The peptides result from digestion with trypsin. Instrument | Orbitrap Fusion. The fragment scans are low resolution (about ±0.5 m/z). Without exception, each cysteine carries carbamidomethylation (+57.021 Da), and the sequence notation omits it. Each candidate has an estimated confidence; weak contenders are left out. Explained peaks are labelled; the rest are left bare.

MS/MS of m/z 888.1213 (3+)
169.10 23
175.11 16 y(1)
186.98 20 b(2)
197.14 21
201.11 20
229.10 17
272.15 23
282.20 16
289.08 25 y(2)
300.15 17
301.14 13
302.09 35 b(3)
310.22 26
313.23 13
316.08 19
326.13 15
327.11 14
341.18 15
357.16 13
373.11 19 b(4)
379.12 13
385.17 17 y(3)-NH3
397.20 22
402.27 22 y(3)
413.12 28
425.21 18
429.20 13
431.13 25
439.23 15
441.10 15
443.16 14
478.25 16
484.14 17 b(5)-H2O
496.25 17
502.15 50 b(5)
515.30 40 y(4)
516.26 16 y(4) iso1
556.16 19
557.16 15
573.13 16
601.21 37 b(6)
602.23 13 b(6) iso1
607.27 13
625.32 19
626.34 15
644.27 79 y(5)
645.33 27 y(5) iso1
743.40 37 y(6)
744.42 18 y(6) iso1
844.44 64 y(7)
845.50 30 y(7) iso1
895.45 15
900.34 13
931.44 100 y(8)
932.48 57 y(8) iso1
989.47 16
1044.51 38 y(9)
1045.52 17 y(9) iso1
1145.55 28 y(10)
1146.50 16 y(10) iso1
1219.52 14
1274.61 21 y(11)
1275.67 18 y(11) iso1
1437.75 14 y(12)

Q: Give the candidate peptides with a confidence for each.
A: ADDAEVPVLSVEYETLSTVEIINR (prob. 0.99)